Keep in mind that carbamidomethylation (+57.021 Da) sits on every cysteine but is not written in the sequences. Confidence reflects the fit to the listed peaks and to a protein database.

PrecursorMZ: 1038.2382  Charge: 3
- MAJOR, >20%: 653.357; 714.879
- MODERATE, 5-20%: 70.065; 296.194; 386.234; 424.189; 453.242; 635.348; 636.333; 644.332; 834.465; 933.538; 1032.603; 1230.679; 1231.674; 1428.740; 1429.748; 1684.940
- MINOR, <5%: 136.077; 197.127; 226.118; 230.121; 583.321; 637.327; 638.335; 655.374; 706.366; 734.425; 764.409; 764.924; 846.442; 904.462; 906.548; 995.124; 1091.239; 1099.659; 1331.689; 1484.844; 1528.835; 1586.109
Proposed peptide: not identified
Observed mass: 3111.693 Da

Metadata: Protease: trypsin. The technique used to fragment the peptides was CID.